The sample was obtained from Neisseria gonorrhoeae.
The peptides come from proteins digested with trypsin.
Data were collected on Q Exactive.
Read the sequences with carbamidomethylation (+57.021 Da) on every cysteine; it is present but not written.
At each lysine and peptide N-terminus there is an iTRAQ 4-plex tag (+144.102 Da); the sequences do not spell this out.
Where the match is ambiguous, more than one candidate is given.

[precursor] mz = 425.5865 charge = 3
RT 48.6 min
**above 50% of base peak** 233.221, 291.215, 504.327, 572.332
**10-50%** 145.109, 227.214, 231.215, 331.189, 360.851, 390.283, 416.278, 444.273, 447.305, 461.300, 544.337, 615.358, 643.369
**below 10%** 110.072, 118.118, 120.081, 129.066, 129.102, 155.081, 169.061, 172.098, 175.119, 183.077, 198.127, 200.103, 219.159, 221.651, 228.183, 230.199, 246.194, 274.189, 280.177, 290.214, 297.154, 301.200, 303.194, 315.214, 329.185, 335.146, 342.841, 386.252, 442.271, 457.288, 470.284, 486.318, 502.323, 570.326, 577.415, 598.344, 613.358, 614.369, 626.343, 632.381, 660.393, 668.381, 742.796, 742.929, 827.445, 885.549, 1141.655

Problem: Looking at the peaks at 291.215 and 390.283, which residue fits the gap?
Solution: Gap: 99.068 | Match: valine (V) | Residue mass: 99.068

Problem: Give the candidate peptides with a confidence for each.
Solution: WLQAQGGVK
Probability: 99%
Not ruled out: -

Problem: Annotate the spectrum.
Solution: {"tag ion": 145.11, "int. QA": 200.10, "y1-17": 274.19, "y1": 291.22, "a1": 303.19, "b1": 331.19, "y2": 390.28, "a2": 416.28, "b2": 444.27, "y3": 447.31, "y4-18": 486.32, "y4": 504.33, "a3": 544.34, "b3": 572.33, "y5-17": 615.36, "b4-17": 626.34, "y5": 632.38, "b4": 643.37}